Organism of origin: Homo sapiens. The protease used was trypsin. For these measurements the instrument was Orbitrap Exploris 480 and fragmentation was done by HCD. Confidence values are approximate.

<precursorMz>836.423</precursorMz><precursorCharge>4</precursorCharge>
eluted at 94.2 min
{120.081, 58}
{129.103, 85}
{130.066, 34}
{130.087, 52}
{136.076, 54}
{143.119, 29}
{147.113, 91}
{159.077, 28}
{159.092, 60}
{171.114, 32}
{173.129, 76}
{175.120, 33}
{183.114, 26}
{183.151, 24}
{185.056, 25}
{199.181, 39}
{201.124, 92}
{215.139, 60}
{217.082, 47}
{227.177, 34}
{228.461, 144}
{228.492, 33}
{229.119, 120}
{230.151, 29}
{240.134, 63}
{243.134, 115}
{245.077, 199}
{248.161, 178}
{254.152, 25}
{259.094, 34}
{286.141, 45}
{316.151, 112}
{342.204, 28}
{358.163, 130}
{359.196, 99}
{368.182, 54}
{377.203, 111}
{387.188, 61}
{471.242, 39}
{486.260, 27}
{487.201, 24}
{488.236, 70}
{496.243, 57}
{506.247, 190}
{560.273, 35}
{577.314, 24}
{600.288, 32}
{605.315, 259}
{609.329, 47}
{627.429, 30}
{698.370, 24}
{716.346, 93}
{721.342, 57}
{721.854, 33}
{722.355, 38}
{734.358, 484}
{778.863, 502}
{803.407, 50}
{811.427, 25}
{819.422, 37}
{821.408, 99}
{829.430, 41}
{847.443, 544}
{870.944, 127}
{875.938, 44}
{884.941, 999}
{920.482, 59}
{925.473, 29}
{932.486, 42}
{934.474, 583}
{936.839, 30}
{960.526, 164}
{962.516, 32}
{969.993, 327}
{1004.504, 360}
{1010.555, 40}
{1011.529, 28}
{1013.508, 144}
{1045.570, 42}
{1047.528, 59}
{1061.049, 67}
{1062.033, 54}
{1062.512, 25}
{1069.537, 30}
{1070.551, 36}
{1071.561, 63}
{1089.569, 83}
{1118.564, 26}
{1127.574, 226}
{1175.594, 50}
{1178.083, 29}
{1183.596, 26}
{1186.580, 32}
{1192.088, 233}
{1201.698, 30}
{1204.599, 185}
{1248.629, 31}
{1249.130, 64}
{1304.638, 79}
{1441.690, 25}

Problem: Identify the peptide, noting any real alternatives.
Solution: AVSRYPEMLQEHDLVVASLDELLEVEETK 99%

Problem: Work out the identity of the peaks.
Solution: 147.113 = y1, 248.161 = y2, 377.203 = y3, 506.247 = y4, 605.315 = y5, 734.358 = y6, 847.443 = y7, 960.526 = y8, 1089.569 = y9, 1204.599 = y10, 171.114 = b2, 577.314 = b5, 803.407 = b7, 1047.528 = b9, 1175.594 = b10, 1304.638 = b11, 1441.690 = b12, 778.863 = b13(2+), 884.941 = b15(2+), 934.474 = b16(2+), 969.993 = b17(2+), 1013.508 = b18(2+), 1127.574 = b20(2+), 1192.088 = b21(2+), 1248.629 = b22(2+), 129.103 = y1-H2O, 130.087 = y1-NH3, 359.196 = y3-H2O, 488.236 = y4-H2O, 716.346 = y6-H2O, 829.430 = y7-H2O, 1071.561 = y9-H2O, 1186.580 = y10-H2O, 240.134 = b3-H2O, 875.938 = b15-H2O(2+), 925.473 = b16-H2O(2+), 1004.504 = b18-H2O(2+), 1061.049 = b19-H2O(2+), 1118.564 = b20-H2O(2+), 143.119 = a2, 230.151 = a3, 159.077 = int. AS, 173.129 = int. SL-CO, 183.114 = int. SL-H2O, 199.181 = int. LL-CO, 201.124 = int. SL, 215.139 = int. EL-CO, 217.082 = int. DE-CO, 227.177 = int. LL, 229.119 = int. DL, 243.134 = int. EL, 245.077 = int. DE, 259.094 = int. EE, 316.151 = int. SLD, 342.204 = int. LEV, 358.163 = int. LDE, 387.188 = int. ASLD, 487.201 = int. EVEE, 136.076 = imm. Y, 1249.130 = b22(2+) isotope

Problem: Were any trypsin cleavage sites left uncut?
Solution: 1 altogether: after R4.

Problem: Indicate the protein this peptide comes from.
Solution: Cytoskeleton-associated protein 2-like (CKAP2L, Q8IYA6), residues 696 to 724.

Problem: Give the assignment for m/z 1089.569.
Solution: Peak at m/z 1089.569, assigned y9: the last 9 residues (ELLEVEETK), charge 1+.

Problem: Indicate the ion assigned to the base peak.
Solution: m/z 884.941 = b15(2+); the first 15 residues (AVSRYPEMLQEHDLV), charge 2+.